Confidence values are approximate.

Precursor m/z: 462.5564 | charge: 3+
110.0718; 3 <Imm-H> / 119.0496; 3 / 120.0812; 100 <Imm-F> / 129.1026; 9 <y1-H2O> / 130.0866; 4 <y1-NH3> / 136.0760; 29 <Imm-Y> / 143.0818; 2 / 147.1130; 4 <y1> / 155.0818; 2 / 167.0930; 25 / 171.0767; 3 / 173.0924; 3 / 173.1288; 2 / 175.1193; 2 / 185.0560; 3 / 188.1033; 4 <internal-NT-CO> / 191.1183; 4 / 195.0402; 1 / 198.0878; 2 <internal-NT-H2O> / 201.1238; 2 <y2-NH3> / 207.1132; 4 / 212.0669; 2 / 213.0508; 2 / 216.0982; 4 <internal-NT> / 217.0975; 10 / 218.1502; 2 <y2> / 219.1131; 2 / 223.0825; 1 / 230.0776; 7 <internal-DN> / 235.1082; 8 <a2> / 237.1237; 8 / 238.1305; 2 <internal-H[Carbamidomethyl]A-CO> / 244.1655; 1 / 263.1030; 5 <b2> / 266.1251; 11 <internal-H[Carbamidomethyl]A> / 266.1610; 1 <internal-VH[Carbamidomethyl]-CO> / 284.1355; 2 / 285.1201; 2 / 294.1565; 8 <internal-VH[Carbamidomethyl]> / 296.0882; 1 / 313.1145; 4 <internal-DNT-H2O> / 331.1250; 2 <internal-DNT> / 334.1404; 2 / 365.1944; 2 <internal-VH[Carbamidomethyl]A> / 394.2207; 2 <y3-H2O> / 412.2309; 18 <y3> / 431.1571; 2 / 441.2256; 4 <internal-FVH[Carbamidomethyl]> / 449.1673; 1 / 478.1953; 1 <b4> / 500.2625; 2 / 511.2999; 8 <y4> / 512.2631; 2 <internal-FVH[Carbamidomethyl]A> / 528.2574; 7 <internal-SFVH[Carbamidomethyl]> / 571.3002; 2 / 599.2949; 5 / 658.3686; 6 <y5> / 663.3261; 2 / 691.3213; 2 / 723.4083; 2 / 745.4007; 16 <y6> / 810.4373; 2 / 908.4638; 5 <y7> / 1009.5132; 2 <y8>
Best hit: FDNTYSFVH[Carbamidomethyl]AK (90%)
Molecular formula: C64H88N16O19 | Monoisotopic mass: 1384.6412 Da | Precursor mass error: +4.5 ppm | Intensity explained: 73% | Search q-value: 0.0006 | From protein: SEC14-like 3 (S. cerevisiae) (Sec14l3, Q5SQ27) | Protein positions: 366-376 | Observed mass: 1384.647 Da | Order taken from the database: F1-D2

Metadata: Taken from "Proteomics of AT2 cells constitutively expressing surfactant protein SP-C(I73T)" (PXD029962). Sample organism: Mus musculus. The proteins underwent trypsin digestion. The peptide ions were fragmented by HCD; the mass spectrometer was Q Exactive HF.